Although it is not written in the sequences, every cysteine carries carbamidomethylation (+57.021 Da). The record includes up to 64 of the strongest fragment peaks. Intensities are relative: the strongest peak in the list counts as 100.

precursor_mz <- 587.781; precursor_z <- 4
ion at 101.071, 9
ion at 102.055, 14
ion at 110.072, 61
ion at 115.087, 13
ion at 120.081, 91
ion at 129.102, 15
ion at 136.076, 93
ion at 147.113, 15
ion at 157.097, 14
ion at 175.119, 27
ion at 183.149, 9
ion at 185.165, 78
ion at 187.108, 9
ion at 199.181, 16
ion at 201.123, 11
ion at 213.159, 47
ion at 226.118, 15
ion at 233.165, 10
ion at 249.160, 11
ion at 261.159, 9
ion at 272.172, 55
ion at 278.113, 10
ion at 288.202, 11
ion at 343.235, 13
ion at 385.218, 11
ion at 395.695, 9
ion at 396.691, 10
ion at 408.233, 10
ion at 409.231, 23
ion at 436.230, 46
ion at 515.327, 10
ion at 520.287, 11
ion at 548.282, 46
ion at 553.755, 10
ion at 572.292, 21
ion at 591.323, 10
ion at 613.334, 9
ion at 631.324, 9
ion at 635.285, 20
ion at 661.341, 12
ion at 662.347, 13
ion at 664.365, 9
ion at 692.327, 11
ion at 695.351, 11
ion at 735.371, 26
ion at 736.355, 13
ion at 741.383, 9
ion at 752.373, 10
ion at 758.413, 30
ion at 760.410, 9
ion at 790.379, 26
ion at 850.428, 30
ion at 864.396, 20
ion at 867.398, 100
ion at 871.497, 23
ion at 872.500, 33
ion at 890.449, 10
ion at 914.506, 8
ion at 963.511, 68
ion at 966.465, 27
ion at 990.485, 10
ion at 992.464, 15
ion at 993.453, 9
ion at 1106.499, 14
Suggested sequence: REVYFGDVIYNQEYYHPR
Reliability: 99%
Modified residues: none | Elemental formula: C109H150N28O31 | Calculated mass: 2347.1022 Da | Share of listed intensity explained: 57% | Cleavages seen: 14 of 17 | Neutral mass: 2347.095 Da | Order not fixed by the main ion series: R1-V3, E13-Y14
Ion assignments: Imm-Q at 101.07, Imm-E at 102.06, Imm-H at 110.07, Imm-F at 120.08, Imm-Y at 136.08, y1 at 175.12, internal VI-CO at 185.17, internal VI at 213.16, y2 at 272.17, internal YN at 278.11, b3 at 385.22, y3 at 409.23, a4 at 520.29, b4 at 548.28, y8++ at 553.76, y4 at 572.29, y9++ at 635.29, b5 at 695.35, b6 at 752.37, y6 at 864.40, b7 at 867.40, b8 at 966.47, y7 at 992.46, y8 at 1106.50
Probable co-eluting peptide: HQGLPQEVLNENLLR/3 at m/z 587.32, with y2 at 288.20, b4 at 436.23, y4 at 515.33, b6 at 661.34, y6 at 758.41, b7 at 790.38, y7 at 871.50

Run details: Sampled organism(s): Aedes aegypti aegypti. Sample details: material: eggshell from mature ovarian follicles; extract: 6 M guanidine hydrochloride extraction, gel band; time: 4 days after blood meal. Peptides were generated by digestion with trypsin. Instrument for these spectra: Q Exactive Plus.